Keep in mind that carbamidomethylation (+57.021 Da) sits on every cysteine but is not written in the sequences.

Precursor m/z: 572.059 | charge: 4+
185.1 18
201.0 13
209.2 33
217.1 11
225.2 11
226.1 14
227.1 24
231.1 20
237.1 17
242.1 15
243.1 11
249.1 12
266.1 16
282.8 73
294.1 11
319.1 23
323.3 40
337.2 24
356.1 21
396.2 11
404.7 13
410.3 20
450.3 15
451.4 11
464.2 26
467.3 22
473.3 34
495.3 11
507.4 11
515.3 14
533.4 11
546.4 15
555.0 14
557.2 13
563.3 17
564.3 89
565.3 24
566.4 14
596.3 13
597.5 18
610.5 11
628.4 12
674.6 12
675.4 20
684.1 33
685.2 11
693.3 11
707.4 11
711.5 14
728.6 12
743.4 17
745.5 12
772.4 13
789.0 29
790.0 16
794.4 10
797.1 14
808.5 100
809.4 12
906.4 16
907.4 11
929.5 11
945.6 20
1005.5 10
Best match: K[+8.0142]K[+8.0142]LELDGEK[+8.0142]ETAPEEPGSPAK[+8.0142]
How sure: confident
Alternatives: -
Theoretical neutral mass: 2284.2104 Da | Protein match: Beta-adducin (ADD2, P35612) | Residues: 575-595 | Taxon: Homo sapiens | Order not fixed by the main ion series: K1-E4, D6-E8, E10-A12, P13-E14, A20-K21
Fragment ions: y6+ at 564.3, y6++ at 282.8, y3+ at 323.3, y2-NH3+ at 209.2, b12++ at 684.1, y6+ iso1 at 565.3, y5+ at 467.3, y4+ at 410.3, b6+ or y14++ at 743.4, y11++ or y6-H2O+ at 546.4, b14++ at 797.1, y2+ at 226.1, b4+ at 515.3, y15++ or a7+ at 772.4, b5+ at 628.4, b9++ at 533.4, b8+ at 929.5, y7+ at 693.3, b5-H2O+ at 610.5

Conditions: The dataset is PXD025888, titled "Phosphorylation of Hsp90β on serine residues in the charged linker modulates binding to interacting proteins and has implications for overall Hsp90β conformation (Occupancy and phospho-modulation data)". The sample originates from Homo sapiens. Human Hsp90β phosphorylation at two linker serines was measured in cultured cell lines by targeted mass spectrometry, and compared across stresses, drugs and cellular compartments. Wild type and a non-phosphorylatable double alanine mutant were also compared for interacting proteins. Instrument of acquisition: Orbitrap Fusion. The fragment scans are low resolution (about ±0.5 m/z).